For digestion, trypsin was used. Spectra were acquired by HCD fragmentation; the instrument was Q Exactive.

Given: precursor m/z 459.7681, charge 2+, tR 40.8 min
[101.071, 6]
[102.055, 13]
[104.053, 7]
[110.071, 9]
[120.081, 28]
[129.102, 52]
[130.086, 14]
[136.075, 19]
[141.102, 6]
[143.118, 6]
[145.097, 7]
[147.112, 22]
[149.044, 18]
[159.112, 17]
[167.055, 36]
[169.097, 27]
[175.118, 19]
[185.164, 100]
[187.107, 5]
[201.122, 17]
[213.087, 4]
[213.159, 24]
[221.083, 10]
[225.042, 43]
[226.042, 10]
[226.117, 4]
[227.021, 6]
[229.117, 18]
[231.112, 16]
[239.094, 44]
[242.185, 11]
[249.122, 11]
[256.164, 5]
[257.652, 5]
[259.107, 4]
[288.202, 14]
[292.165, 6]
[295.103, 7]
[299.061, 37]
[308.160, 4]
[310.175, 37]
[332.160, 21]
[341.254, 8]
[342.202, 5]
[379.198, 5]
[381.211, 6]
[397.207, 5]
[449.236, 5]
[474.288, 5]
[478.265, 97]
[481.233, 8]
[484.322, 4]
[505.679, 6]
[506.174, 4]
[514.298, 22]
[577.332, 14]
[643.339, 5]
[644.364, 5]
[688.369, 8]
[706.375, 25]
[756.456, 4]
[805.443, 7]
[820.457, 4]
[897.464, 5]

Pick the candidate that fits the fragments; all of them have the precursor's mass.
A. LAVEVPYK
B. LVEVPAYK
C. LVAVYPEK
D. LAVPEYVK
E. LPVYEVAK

B; LVEVPAYK. Counting the matched b and y ions gives 3 for A, 9 for B, 4 for C, 2 for D and 2 for E.

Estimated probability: 99%
Fragment ions:
* 185.16 = a(2)
* 478.27 = y(4)
* 129.10 = y(1)-18
* 310.18 = y(2)
* 706.38 = y(6)
* 213.16 = b(2)
* 147.11 = y(1)
* 332.16 = internal-PAY
* 136.08 = imm(Y)
* 130.09 = y(1)-17
* 577.33 = y(5)
* 102.06 = imm(E)
* 688.37 = y(6)-18
* 805.44 = y(7)
* 292.17 = y(2)-18
* 381.21 = y(3)
* 397.21 = internal-EVPA
* 342.20 = b(3)